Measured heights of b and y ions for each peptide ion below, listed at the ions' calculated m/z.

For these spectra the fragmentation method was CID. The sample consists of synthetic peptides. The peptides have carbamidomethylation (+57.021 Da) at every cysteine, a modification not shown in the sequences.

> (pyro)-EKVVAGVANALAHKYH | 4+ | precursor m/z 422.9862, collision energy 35
240.134	2	b2
255.158	3	b5^2
283.668	3	b6^2
292.651	1	y4^2
318.503	2	y8^3
319.140	17	y2
328.169	2	y5^2
333.203	10	b7^2
339.203	2	b3
342.182	30	y9^3
368.721	7	b8^2
375.205	14	y10^3
384.711	5	y6^2
394.212	22	y11^3
438.271	14	b4
461.261	1	b10^2
477.251	61	y8^2
483.937	1	y14^3
509.308	13	b5
512.770	100	y9^2
517.803	3	b11^2
562.304	13	y10^2
566.330	38	b6
584.294	1	y4
590.815	33	y11^2
626.333	5	y12^2
655.331	1	y5
665.398	20	b7

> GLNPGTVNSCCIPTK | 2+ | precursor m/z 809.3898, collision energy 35
345.213	12	y3
458.297	2	y4
540.278	1	b6
618.328	1	y5
639.346	3	b7
667.316	100	y12^2
724.337	19	y13^2
753.389	2	b8
778.359	5	y6
780.879	1	y14^2
865.391	4	y7
979.434	15	y8
1078.502	5	y9
1160.482	2	b11
1179.550	2	y10
1236.571	1	y11
1273.566	14	b12
1333.624	9	y12
1471.667	1	b14

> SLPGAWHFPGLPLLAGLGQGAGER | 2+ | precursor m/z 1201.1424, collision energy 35
489.242	1	y5
674.322	4	y7
749.373	7	b7
753.425	1	y16^2
787.406	1	y8
844.427	8	y9
895.489	9	y18^2
896.441	32	b8
915.464	5	y10
988.529	7	y19^2
993.494	2	b9
1024.047	2	y20^2
1028.548	4	y11
1050.516	2	b10
1101.084	90	y22^2
1157.626	2	y23^2
1163.600	17	b11
1238.685	32	y13
1351.769	3	y14
1373.736	2	b13
1408.791	5	y15
1486.821	2	b14
1505.844	100	y16
1557.858	4	b15
1652.912	23	y17
1727.963	4	b17
1789.971	9	y18
1913.043	1	b19
1976.050	1	y19

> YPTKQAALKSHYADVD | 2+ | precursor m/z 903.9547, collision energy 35
490.266	4	b4
582.241	2	y5
613.338	4	b11^2
618.325	2	b5
689.362	6	b6
694.870	13	b12^2
719.299	4	y6
723.373	5	y13^2
730.388	13	b13^2
760.399	7	b7
773.897	8	y14^2
787.902	38	b14^2
806.332	13	y7
822.423	8	y15^2
837.436	100	b15^2
873.483	19	b8
934.427	9	y8
1001.578	10	b9
1047.510	6	y9
1088.610	2	b10
1118.548	6	y10
1189.585	9	y11
1225.669	9	b11
1317.643	3	y12
1388.732	2	b12
1445.738	1	y13
1546.786	1	y14

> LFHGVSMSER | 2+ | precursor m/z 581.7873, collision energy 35
175.119	1	y1
391.194	2	y3
398.219	14	b3
451.711	100	y8^2
455.240	4	b4
522.234	3	y4
525.245	9	y9^2
554.309	14	b5
609.266	15	y5
641.341	2	b6
708.334	6	y6
765.356	34	y7
772.381	2	b7
902.415	8	y8
988.456	2	b9